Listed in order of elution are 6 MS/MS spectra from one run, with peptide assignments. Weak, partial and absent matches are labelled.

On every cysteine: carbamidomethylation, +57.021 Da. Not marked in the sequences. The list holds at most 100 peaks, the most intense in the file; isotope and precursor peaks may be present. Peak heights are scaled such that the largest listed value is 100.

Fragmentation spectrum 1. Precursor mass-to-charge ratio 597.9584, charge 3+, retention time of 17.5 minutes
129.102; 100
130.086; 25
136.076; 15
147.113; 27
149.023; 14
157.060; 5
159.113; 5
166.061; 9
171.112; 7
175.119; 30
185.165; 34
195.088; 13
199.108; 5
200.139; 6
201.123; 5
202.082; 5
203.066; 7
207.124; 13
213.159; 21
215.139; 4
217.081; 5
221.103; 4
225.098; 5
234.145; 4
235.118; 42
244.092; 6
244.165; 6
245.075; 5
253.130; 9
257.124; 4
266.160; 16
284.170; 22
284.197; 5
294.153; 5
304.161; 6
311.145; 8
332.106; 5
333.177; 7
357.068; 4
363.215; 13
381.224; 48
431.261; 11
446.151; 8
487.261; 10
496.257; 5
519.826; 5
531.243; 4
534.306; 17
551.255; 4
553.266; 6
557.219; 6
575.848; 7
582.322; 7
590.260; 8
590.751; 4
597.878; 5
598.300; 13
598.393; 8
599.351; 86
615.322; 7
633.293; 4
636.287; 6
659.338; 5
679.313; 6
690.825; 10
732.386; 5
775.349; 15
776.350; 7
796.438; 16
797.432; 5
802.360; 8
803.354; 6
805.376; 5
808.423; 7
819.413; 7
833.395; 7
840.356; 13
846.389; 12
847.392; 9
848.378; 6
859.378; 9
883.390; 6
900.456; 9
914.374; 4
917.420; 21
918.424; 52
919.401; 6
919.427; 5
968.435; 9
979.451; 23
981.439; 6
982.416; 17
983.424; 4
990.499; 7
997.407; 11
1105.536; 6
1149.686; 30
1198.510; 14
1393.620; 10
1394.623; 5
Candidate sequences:
* KSDENIN(+0.98)GHSNLTPHK, 98%
Modified residues: deamidation on N7; Precursor error: -0.8 ppm; Bond coverage: 7 of 15; Measured neutral mass: 1790.853 Da; Order not shown by the fragments: K1-I6, S10-T13
Peak annotations:
147.113  y1
284.170  y2
381.224  y3
796.438  y7
990.499  y9
1105.536  y10
553.266  y10(2+)
802.360  b7
859.378  b8
129.102  y1-H2O
130.086  y1-NH3
266.160  y2-H2O
363.215  y3-H2O
199.108  b2-NH3
557.219  b5-NH3
590.260  b11-H2O(2+)
590.751  b11-NH3(2+)
1393.620  b13-H2O
332.106  internal-SDE
446.151  internal-SDEN
1394.623  b13-H2O isotope

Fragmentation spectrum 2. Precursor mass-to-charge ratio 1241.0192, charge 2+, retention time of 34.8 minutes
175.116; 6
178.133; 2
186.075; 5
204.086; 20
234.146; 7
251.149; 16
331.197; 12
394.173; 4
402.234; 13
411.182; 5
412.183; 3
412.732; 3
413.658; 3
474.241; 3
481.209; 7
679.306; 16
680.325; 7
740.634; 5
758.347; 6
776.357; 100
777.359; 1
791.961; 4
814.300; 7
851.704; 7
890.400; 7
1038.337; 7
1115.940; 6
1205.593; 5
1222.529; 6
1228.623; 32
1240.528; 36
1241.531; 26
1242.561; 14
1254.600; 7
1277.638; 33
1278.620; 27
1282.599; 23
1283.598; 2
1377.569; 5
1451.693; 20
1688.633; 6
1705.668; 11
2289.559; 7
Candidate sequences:
* LHCCGADSPKDYGEN(+0.98)PPTSCSK, 70%
* LHCCGADSPKDYGENPPTSCSK via the M+1 peak, 20%
Measured neutral mass: 2480.024 Da
Peak annotations for the first candidate:
234.146  y2
394.173  y3
481.209  y4
679.306  y6
776.357  y7
1115.940  y20(2+)
251.149  b2
411.182  b3
814.300  b7
1705.668  b15
758.347  y7-H2O
1688.633  b15-NH3
412.183  b3 isotope
777.359  y7 isotope

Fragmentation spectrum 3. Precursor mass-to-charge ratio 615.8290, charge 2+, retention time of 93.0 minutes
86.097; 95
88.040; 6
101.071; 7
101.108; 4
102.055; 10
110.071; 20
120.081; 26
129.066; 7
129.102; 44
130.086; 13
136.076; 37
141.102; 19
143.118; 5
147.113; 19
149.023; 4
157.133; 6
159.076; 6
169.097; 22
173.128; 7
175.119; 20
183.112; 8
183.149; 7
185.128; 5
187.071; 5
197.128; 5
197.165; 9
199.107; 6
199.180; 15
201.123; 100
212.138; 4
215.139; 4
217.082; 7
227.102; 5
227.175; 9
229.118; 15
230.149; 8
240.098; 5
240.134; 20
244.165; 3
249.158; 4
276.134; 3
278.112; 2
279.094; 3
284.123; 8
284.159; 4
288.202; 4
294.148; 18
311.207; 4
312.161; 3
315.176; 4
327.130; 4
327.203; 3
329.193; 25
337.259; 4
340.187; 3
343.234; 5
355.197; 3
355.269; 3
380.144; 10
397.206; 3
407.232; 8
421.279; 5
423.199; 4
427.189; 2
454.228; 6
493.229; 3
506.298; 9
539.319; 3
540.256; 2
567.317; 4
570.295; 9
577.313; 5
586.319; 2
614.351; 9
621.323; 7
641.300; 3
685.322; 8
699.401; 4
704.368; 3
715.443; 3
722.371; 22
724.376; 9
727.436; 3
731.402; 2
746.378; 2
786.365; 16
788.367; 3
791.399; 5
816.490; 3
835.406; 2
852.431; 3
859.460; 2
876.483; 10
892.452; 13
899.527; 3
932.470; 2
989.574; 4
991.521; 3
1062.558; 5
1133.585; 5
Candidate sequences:
* PAAVTSFLDGPR, 99%
Modified residues: none; Precursor error: +2.4 ppm; Bond coverage: 8 of 11; Source protein: Putative fatty-acid amide hydrolase (A0A3Q0KS85); Species: Schistosoma mansoni; Measured neutral mass: 1229.643 Da; Order not shown by the fragments: F7-D9, G10-P11
Peak annotations:
175.119  y1
329.193  y3
704.368  y6
791.399  y7
892.452  y8
991.521  y9
1062.558  y10
1133.585  y11
169.097  b2
240.134  b3
427.189  y4-NH3
141.102  a2
212.138  a3
86.097  L/I immonium
88.040  D immonium
120.081  F immonium

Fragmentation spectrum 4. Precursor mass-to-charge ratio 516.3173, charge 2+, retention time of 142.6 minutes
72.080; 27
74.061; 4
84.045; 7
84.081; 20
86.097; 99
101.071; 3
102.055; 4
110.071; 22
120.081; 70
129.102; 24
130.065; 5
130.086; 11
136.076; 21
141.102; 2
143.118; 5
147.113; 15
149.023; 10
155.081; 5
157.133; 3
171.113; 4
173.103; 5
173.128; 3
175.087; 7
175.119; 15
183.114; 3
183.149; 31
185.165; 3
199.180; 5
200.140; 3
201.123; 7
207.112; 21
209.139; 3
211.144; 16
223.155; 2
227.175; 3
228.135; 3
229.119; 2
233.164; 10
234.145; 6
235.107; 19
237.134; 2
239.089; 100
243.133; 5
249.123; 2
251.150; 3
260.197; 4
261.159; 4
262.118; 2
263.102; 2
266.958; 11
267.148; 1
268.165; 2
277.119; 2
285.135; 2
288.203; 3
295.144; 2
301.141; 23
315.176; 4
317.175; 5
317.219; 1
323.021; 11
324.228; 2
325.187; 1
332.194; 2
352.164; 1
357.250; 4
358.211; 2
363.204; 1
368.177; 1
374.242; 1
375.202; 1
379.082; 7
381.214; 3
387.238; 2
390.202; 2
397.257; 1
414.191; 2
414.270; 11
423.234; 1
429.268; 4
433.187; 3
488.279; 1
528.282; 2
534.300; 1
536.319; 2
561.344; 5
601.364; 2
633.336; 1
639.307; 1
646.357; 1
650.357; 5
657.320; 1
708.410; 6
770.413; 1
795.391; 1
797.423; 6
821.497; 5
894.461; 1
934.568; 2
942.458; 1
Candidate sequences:
* PLIFFGPLK, 99%
Modified residues: none; Precursor error: -1.4 ppm; Bond coverage: 8 of 8; Source protein: Cell polarity protein (A0A3Q0KPB9); Species: Schistosoma mansoni; Measured neutral mass: 1030.620 Da; Order not shown by the fragments: none
Peak annotations:
147.113  y1
260.197  y2
357.250  y3
414.270  y4
561.344  y5
708.410  y6
821.497  y7
934.568  y8
211.144  b2
324.228  b3
129.102  y1-H2O
130.086  y1-NH3
183.149  a2
268.165  internal-GPL
352.164  internal-FFG
374.242  internal-LIF
84.081  K-NH3 immonium
86.097  L/I immonium
120.081  F immonium

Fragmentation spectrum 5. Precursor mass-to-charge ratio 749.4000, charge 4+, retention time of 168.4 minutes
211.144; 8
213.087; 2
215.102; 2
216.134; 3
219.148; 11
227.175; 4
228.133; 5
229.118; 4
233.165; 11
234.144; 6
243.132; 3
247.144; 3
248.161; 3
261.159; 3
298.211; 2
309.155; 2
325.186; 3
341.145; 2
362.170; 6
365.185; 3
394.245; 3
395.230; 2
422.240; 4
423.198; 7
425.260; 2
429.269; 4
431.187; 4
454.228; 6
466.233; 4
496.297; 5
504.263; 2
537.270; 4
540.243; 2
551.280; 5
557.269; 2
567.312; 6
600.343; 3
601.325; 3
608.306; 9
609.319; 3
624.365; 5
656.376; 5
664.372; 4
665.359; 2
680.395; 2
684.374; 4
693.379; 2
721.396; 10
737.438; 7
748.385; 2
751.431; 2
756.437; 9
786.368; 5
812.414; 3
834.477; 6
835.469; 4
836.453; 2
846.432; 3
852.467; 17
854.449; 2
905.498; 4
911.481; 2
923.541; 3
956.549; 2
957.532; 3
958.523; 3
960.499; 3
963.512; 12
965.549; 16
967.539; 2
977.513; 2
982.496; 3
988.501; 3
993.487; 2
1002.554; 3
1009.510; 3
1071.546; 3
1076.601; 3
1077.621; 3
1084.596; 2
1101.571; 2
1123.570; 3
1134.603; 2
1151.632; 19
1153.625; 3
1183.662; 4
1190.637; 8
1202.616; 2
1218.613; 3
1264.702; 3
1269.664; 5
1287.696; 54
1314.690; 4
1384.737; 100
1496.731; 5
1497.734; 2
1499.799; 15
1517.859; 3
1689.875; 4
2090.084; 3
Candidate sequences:
* FVDVLDSKDETNLALLSRPDLGVTFTK via the M+1 peak, 45%
* FVDVLDSKDETN(+0.98)LALLSRPDLGVTFTK, 15%
* another sequence or form, 40%
Measured neutral mass: 2993.571 Da (M+1 peak)
Peak annotations for the first candidate:
248.161  y2
395.230  y3
977.513  y9
567.312  y10(2+)
1517.859  y14
923.541  y17(2+)
2090.084  y19
247.144  b2
362.170  b3
960.499  y9-NH3
219.148  a2

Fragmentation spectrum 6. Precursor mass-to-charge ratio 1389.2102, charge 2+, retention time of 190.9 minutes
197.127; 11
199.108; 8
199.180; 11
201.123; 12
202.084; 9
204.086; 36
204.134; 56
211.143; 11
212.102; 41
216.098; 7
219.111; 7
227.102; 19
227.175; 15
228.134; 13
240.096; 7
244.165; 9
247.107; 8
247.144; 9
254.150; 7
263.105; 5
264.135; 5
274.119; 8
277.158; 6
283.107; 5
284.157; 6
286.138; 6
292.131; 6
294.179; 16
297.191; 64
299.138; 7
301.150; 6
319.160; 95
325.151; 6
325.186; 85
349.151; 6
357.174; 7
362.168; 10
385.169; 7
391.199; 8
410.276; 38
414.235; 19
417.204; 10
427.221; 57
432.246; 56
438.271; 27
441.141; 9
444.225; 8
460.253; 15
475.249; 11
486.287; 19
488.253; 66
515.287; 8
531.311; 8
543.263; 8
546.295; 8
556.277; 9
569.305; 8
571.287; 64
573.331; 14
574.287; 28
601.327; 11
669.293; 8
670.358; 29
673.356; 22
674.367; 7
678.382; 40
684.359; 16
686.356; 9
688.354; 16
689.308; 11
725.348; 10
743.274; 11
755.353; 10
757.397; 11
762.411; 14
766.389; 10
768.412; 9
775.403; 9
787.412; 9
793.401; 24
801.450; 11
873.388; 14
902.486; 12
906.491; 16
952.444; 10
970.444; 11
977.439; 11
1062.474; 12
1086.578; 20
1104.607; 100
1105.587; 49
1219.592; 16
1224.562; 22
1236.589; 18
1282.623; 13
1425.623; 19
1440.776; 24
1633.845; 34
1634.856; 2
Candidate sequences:
* LPGGIYTVSCGNINNLPTIDFVIN(+0.98)GK, 95%
Modified residues: deamidation on N24; Precursor error: -1.7 ppm; Bond coverage: 14 of 25; Measured neutral mass: 2776.406 Da; Order not shown by the fragments: L1-P2, T7-V8, S9-N12, I13-L16, P17-T18, G25-K26
Peak annotations:
204.134  y2
319.160  y3
432.246  y4
531.311  y5
678.382  y6
793.401  y7
906.491  y8
1104.607  y10
211.143  b2
325.186  b4
438.271  b5
601.327  b6
801.450  b8
1219.592  b12
301.150  y3-H2O
414.235  y4-H2O
775.403  y7-H2O
1086.578  y10-H2O
297.191  a4
410.276  a5
212.102  internal-PGG
228.134  internal-GGI
286.138  internal-IN(+0.98)G
362.168  internal-DFV
391.199  internal-GGIY
427.221  internal-PTID
488.253  internal-PGGIY
574.287  internal-PTIDF
673.356  internal-PTIDFV

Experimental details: Taxonomy: Schistosoma mansoni. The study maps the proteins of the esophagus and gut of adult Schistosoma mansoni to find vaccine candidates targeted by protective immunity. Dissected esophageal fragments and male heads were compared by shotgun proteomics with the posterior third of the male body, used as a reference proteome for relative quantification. Sample details: material: male posterior third (back end); time: adult, 45 days after mouse infection; sex: male. The peptides come from proteins digested with trypsin.